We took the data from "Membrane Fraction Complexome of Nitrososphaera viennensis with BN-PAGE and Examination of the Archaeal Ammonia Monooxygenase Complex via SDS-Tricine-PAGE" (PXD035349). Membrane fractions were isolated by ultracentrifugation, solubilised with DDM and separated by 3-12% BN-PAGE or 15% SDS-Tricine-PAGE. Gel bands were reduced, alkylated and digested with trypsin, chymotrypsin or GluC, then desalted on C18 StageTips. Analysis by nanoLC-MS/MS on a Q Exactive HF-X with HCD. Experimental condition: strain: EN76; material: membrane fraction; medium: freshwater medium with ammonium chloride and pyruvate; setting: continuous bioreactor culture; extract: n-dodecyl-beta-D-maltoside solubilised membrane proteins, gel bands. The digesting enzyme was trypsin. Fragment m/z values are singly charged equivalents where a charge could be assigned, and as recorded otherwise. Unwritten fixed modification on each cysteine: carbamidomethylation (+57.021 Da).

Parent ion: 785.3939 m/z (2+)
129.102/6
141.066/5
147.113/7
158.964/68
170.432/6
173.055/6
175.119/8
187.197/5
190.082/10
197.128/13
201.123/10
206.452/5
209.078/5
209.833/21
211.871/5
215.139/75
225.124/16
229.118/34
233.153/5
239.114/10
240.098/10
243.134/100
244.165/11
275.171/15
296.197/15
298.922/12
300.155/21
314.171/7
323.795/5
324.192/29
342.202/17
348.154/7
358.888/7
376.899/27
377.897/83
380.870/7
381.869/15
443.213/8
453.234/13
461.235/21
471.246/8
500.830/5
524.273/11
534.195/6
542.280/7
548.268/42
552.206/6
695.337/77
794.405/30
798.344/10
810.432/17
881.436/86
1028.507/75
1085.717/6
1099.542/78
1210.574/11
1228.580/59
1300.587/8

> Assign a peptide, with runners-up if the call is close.
ELVEAFSVFSGEQK, probability 99%

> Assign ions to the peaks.
- y1-H2O, 129.102
- y1, 147.113
- internal VE-CO, 201.123
- a2, 215.139
- b2-H2O, 225.124
- internal VE, 229.118
- b2, 243.134
- y2, 275.171
- internal VEA, 300.155
- b3-H2O, 324.192
- b3, 342.202
- internal EAF, 348.154
- b4-H2O, 453.234
- y4, 461.235
- b4, 471.246
- b5-H2O, 524.273
- b5, 542.280
- y5, 548.268
- y6, 695.337
- y7, 794.405
- y8, 881.436
- y9, 1028.507
- y10, 1099.542
- y11-H2O, 1210.574
- y11, 1228.580

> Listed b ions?
b2, b3, b4 and b5.

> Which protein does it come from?
Uncharacterized protein (NVIE_027940, A0A060HUF9), residues 201 to 214.

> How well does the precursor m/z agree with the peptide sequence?
Calc. m/z 785.3934, error +0.6 ppm.